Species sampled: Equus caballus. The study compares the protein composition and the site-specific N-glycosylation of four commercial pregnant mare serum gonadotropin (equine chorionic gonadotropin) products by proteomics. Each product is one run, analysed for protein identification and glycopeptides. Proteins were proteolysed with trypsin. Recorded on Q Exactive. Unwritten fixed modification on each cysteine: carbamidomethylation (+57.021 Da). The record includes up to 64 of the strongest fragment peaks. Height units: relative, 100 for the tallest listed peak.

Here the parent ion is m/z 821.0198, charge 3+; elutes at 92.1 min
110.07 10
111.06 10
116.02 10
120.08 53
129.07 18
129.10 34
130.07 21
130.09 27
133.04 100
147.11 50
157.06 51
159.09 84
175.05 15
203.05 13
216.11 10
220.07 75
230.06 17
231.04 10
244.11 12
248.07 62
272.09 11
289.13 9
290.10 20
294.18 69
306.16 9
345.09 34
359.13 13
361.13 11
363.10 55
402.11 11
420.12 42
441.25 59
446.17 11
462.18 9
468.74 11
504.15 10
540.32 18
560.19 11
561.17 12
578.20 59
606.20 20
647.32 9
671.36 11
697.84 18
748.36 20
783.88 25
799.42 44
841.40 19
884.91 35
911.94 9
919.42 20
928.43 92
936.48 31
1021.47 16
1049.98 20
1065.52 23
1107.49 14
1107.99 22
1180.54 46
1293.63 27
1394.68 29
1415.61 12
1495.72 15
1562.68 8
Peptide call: CSDGWSSDATTLDEHGAMVFFK
ID confidence: 0.99
Also possible: nothing close
Molecular formula: C106H153N27O37S2
Monoisotopic mass: 2460.0362 Da
Share of listed intensity explained: 88%
Cleavages seen: 19 of 21
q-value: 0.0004
Source protein: Hemopexin (HPX, F6X1I8)
Observed mass: 2460.038 Da
Interpreted peaks: imm(H) = 110.07; imm(F) = 120.08; int GA = 129.07; y1-H2O = 129.10; y1-NH3 = 130.09; a1 = 133.04; y1 = 147.11; imm(W) = 159.09; int GW-CO = 216.11; a2 = 220.07; b2-H2O = 230.06; int GW = 244.11; b2 = 248.07; int SSD-H2O = 272.09; int SSD = 290.10; y2 = 294.18; b3-H2O = 345.09; int DGW = 359.13; int SSDA = 361.13; b3 = 363.10; b4-H2O = 402.11; b4 = 420.12; y3 = 441.25; int SDGW = 446.17; y8^2 = 468.74; y4 = 540.32; a5 = 578.20; b5 = 606.20; y11^2 = 647.32; y5 = 671.36; y12^2 = 697.84; y13^2 = 748.36; y14^2 = 783.88; y7 = 799.42; y15^2 = 841.40; y16^2 = 884.91; y17-H2O^2 = 919.42; y17^2 = 928.43; y8 = 936.48; y18^2 = 1021.47; y19^2 = 1049.98; y9 = 1065.52; y20^2 = 1107.49; y20^2 isotope = 1107.99; y10 = 1180.54; y11 = 1293.63; y12 = 1394.68; y13 = 1495.72